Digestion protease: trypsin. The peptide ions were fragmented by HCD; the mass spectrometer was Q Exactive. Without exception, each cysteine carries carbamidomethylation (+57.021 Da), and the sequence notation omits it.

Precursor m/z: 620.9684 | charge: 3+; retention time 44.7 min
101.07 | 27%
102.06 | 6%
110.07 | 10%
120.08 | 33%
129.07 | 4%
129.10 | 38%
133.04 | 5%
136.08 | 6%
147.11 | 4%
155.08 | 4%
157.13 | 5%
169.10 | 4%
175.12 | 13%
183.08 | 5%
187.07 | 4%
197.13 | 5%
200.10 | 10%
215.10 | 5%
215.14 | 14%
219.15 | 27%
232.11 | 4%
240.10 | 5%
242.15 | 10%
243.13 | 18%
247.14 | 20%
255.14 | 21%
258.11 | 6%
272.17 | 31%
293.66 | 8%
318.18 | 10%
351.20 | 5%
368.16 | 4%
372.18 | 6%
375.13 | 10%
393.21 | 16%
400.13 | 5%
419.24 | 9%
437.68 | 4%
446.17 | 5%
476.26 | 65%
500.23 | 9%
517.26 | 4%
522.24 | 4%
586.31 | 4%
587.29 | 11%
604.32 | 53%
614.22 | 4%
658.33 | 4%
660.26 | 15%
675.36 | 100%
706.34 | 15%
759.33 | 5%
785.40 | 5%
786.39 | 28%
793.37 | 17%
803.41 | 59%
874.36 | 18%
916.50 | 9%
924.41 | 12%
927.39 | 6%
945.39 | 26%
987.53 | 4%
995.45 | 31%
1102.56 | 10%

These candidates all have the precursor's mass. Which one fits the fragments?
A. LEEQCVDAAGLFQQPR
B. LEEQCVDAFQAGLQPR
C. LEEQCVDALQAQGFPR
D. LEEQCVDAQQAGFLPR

C
Matched b and y ions: 13 for A, 12 for B, 17 for C and 12 for D.

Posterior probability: 99%
Fragment annotation: y6 (675.36) | y4 (476.26) | y7 (803.41) | y5 (604.32) | imm. F (120.08) | y2 (272.17) | y7-17 (786.39) | imm. Q (101.07) | b8 (945.39) | y2-17 (255.14) | b7 (874.36) | b2 (243.13) | b5 (660.26) | a2 (215.14) | y1 (175.12) | y5-17 (587.29) | y10 (1102.56) | int(LQ) (242.15) | int(QA) (200.10) | int(CVD) (375.13) | y8 (916.50) | b4 (500.23) | y3 (419.24) | imm. E (102.06) | int(EQ) (258.11) | b8-18 (927.39) | b3 (372.18) | b6 (759.33) | imm. C(cam) (133.04) | int(EQ-18) (240.10) | int(CVDA) (446.17) | int(VD) (215.10) | y9 (987.53) | int(DA) (187.07) | y6-17 (658.33)